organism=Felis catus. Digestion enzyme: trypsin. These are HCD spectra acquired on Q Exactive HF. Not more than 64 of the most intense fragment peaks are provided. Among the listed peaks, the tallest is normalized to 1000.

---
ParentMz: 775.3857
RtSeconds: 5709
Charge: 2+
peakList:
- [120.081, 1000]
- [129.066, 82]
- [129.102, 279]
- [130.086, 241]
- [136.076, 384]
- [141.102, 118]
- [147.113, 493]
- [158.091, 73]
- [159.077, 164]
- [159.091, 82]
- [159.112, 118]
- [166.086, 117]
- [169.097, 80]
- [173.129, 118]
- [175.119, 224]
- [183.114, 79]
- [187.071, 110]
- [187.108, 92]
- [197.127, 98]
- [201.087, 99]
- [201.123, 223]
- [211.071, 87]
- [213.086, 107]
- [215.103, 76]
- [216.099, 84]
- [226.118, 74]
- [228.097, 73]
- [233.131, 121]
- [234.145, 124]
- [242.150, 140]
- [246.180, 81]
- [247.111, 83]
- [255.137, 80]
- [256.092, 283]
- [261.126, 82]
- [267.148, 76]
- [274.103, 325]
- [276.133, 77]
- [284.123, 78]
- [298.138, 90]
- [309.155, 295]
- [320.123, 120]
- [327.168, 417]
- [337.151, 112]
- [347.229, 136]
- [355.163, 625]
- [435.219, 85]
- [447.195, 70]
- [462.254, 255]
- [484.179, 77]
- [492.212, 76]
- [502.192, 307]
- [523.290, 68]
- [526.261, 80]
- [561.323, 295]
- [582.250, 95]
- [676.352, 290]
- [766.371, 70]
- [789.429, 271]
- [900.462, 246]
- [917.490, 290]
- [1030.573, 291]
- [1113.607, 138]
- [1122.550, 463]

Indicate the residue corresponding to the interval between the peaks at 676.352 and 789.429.
Observed difference: 113.077. Matching residue: leucine or isoleucine (L/I). Residue mass: 113.084.

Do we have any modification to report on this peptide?
Yes. Modification entry: oxidation on M5.

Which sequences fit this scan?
{"EGSVM[Oxidation]LQIDVDTVK": "99%"}

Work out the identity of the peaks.
y1-H2O 129.102 | y1-NH3 130.086 | y1 147.113 | a2 159.077 | int SV-CO 159.112 | int SV-H2O 169.097 | int TV-CO 173.129 | int TV-H2O 183.114 | b2 187.071 | int SV 187.108 | int TV 201.123 | int DV 215.103 | int M[Oxidation]L-CO 233.131 | int LQ 242.150 | y2 246.180 | int VM[Oxidation] 247.111 | b3-H2O 256.092 | int M[Oxidation]L 261.126 | b3 274.103 | y3 347.229 | b4-H2O 355.163 | y4 462.254 | b5-H2O 502.192 | y5 561.323 | y6 676.352 | y7 789.429 | y8-NH3 900.462 | y8 917.490 | y9 1030.573 | y10-CH4SO 1113.607

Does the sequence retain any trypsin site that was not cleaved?
None were missed.

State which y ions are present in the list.
y1, y2, y3, y4, y5, y6, y7, y8 and y9.